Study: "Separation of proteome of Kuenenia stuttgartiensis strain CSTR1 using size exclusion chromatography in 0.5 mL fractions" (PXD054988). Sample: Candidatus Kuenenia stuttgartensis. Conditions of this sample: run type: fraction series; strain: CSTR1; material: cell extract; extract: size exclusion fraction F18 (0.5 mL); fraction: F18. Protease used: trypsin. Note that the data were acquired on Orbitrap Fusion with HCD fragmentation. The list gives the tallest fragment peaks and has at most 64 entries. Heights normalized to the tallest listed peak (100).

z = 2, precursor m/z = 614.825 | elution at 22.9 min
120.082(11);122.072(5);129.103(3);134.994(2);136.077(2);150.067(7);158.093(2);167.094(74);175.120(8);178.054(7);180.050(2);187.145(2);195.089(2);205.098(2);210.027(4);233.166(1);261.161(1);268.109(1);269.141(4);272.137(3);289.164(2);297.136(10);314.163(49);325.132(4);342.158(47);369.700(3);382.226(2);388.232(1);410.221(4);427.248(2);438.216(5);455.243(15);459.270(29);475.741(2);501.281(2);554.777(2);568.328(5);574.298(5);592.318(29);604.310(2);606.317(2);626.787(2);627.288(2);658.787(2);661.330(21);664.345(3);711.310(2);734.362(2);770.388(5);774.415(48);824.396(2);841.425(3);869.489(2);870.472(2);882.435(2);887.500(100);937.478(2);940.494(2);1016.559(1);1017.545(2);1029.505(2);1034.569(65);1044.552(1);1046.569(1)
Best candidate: H[Carbamidomethyl]FILSDAVNR (0.75); else [Carbamidomethyl]-HFILSDAVNR (0.10)
Localization is not certain.
Species: Kuenenia stuttgartiensis
Measured neutral mass: 1227.635 Da
Peak annotations, taking the likeliest candidate: imm F (120.082), y1-NH3 (158.093), a1 (167.094), y1 (175.120), FI-CO internal (233.166), FI internal (261.161), y2-NH3 (272.137), y2 (289.164), a2 (314.163), b2 (342.158), y3 (388.232), a3 (427.248), b3 (455.243), y4 (459.270), b4 (568.328), y5 (574.298), prec-NH3++ (606.317), y6 (661.330), b6 (770.388), y7 (774.415), b7 (841.425), y8-H2O (869.489), y8-NH3 (870.472), y8 (887.500), b8 (940.494), y9-H2O (1016.559), y9-NH3 (1017.545), y9 (1034.569)